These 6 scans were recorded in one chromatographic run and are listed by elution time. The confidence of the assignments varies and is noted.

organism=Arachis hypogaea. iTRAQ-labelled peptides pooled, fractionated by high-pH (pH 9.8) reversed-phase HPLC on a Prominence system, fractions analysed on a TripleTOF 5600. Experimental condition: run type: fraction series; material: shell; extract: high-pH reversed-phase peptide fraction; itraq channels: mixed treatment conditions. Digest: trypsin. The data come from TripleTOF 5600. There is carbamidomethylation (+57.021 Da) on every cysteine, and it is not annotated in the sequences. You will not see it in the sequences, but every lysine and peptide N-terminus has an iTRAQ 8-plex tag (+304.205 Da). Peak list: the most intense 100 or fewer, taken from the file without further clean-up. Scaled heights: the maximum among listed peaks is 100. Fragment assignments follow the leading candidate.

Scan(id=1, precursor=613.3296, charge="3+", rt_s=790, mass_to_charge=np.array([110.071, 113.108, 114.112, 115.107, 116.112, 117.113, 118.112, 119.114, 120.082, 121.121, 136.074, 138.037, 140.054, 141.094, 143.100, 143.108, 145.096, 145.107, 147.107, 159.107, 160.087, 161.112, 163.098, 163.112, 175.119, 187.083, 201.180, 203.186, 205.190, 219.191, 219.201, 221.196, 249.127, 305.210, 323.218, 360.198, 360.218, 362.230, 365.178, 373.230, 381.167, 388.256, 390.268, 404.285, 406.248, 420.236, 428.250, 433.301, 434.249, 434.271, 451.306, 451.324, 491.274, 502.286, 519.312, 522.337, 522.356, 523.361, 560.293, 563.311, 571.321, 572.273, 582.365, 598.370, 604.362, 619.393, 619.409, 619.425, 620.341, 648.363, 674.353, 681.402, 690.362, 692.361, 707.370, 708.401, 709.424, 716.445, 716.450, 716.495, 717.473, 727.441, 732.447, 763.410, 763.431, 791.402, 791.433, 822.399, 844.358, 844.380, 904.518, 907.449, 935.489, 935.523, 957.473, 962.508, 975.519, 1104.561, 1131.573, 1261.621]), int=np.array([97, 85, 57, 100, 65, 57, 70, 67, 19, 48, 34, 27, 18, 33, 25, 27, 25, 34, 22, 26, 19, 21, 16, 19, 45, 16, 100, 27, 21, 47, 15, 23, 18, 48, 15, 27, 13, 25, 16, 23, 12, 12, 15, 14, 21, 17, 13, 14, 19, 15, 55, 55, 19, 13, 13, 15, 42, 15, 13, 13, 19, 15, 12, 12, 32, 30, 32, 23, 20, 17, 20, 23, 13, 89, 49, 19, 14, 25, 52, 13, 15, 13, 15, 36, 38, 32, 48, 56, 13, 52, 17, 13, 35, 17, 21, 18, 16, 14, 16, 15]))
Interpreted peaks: 113.108 -> reporter | 114.112 -> reporter | 115.107 -> reporter | 116.112 -> reporter | 117.113 -> reporter | 118.112 -> reporter | 119.114 -> reporter | 121.121 -> reporter | 175.119 -> y1 | 560.293 -> b3-NH3 | 563.311 -> y5 | 620.341 -> y6 | 674.353 -> b5-NH3 | 707.370 -> y7 | 822.399 -> y8 | 935.489 -> y9
Assignment: TGNGGVIIDSGTSVTR (prob. 0.85)
Cleavages seen: 6 of 15 | Residues the ladder does not order: T1-I7, T12-T15

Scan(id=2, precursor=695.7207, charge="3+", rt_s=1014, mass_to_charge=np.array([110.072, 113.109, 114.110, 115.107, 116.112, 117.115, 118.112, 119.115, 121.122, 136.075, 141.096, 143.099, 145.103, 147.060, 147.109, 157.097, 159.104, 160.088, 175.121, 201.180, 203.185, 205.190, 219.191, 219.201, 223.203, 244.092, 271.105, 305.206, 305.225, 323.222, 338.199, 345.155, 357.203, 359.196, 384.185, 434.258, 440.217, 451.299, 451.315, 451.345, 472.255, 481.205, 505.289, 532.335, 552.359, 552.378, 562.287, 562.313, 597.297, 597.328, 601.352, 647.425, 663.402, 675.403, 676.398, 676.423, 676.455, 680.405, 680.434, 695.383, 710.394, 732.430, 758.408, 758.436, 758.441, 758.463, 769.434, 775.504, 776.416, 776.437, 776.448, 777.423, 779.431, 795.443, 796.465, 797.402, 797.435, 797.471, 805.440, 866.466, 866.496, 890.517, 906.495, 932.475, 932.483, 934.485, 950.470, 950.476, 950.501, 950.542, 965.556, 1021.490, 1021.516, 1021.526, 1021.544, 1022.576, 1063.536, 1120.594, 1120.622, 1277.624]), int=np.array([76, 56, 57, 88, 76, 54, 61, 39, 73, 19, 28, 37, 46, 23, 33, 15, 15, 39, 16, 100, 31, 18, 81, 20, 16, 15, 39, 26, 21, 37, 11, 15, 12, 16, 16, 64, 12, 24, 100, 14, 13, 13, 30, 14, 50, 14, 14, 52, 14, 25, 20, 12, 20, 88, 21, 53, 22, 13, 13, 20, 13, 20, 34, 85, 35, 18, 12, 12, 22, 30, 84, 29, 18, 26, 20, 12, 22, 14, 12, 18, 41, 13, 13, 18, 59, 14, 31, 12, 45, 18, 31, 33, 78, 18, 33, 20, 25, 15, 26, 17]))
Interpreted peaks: nothing assigned
Assignment: unassigned

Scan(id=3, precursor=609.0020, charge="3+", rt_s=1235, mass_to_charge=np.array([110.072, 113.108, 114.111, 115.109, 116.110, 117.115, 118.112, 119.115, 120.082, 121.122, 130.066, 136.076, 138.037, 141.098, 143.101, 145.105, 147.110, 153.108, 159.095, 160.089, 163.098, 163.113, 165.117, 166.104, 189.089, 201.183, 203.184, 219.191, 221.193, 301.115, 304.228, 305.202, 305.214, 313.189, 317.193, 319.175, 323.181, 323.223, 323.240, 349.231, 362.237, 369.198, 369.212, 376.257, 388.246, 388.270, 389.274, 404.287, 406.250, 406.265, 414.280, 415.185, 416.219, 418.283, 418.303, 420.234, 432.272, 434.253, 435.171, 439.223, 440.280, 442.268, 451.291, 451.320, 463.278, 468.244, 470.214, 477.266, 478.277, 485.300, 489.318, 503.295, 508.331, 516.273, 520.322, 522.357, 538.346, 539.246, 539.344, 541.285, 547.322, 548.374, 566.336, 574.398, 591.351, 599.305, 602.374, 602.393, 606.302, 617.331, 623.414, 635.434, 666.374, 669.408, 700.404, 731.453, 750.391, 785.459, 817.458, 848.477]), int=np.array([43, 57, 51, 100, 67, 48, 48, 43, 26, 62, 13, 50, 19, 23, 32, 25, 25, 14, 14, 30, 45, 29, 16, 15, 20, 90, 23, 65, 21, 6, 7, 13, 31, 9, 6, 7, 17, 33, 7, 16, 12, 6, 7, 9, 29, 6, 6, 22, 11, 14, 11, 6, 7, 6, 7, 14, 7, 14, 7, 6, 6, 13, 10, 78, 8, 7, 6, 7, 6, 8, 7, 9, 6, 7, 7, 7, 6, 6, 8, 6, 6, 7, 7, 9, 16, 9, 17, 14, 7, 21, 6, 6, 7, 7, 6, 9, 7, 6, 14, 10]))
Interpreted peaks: 113.108 -> reporter | 114.111 -> reporter | 115.109 -> reporter | 116.110 -> reporter | 117.115 -> reporter | 118.112 -> reporter | 119.115 -> reporter | 121.122 -> reporter | 160.089 -> y3^2+ | 305.214 -> whole tag | 319.175 -> y3 | 406.265 -> b1 | 485.300 -> b2-H2O | 503.295 -> y5 | 602.374 -> b3 | 617.331 -> y6 | 817.458 -> y8
Assignment: TPVMSSTSLNALSGR (prob. 0.70)

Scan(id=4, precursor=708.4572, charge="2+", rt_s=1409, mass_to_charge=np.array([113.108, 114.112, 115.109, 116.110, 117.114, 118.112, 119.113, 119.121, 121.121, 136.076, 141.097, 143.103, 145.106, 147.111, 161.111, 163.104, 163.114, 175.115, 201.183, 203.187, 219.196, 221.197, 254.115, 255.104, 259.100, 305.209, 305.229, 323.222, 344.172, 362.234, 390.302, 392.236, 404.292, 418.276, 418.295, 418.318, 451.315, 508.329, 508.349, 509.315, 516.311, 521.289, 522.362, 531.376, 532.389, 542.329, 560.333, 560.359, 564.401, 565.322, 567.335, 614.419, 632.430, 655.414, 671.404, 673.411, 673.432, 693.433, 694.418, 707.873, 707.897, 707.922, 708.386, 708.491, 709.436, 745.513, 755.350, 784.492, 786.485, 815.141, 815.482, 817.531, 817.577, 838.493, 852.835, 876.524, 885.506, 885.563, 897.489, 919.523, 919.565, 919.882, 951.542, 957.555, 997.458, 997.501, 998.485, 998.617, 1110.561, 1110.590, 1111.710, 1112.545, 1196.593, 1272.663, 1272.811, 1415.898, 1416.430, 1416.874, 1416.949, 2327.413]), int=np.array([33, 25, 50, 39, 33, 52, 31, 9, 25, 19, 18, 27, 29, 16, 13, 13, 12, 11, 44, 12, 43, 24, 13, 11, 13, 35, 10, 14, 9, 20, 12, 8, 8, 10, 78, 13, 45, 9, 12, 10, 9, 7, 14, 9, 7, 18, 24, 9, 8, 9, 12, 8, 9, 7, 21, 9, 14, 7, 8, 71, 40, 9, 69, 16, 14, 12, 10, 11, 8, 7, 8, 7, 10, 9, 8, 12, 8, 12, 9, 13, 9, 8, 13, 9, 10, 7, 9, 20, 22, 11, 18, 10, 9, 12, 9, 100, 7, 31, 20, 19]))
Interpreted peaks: 113.108 -> reporter | 114.112 -> reporter | 115.109 -> reporter | 116.110 -> reporter | 117.114 -> reporter | 118.112 -> reporter | 119.113 -> reporter | 119.121 -> reporter | 121.121 -> reporter | 136.076 -> Y immonium | 390.302 -> a1 | 418.295 -> b1 | 451.315 -> y1 | 508.349 -> y2 | 531.376 -> b2 | 614.419 -> b3-H2O | 632.430 -> b3 | 671.404 -> y3 | 745.513 -> b4 | 784.492 -> y4 | 998.617 -> y6
Assignment: IITLYGK (prob. 0.80) / LITLYGK (prob. 0.05)
Mass alone cannot separate the I and L versions.

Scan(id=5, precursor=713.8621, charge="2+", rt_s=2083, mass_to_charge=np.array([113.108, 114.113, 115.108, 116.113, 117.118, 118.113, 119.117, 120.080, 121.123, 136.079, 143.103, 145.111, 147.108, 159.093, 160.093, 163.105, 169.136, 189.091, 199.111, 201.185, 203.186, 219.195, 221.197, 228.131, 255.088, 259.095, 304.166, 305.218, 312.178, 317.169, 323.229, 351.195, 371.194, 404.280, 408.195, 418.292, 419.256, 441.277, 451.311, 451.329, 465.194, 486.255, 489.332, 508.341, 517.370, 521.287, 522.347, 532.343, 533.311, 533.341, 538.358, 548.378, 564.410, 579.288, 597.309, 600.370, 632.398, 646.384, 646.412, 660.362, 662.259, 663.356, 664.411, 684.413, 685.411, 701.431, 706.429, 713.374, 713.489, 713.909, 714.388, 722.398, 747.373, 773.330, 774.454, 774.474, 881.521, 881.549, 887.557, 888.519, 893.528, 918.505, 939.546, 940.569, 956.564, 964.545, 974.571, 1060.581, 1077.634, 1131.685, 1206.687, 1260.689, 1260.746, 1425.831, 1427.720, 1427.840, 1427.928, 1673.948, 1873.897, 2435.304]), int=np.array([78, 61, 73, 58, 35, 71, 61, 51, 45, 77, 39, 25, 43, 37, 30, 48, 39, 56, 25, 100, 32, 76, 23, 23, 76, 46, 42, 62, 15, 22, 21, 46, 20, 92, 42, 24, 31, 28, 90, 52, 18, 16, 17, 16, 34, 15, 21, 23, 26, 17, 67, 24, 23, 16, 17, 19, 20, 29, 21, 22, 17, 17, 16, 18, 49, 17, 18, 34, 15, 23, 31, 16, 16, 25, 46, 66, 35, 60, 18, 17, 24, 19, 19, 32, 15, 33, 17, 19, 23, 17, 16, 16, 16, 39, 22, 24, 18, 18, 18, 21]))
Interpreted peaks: nothing assigned
Assignment: unidentified

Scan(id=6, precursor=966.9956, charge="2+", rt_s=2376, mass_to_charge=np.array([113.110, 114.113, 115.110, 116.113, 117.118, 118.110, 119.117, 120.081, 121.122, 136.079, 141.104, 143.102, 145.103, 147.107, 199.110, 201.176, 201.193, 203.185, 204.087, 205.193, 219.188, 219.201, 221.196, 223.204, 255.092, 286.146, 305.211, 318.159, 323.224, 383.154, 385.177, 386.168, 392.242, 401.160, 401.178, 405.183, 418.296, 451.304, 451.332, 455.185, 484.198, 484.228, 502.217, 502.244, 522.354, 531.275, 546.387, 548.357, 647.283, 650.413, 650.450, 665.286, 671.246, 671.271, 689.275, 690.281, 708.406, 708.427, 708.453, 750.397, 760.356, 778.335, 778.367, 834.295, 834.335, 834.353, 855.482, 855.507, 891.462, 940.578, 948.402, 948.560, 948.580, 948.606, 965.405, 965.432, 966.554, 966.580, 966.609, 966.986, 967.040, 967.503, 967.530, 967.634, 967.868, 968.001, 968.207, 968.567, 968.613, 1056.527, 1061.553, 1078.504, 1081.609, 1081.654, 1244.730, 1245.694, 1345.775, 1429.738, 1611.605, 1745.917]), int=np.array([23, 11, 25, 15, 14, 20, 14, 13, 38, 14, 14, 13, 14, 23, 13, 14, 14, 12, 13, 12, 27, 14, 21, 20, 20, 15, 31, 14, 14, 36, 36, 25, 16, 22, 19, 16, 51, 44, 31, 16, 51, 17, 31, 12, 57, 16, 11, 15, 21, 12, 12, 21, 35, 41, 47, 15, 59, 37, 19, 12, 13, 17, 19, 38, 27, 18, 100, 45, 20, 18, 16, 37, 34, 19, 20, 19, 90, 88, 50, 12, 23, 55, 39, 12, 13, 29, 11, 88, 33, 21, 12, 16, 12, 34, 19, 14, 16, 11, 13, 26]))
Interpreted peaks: nothing assigned
Assignment: no reliable match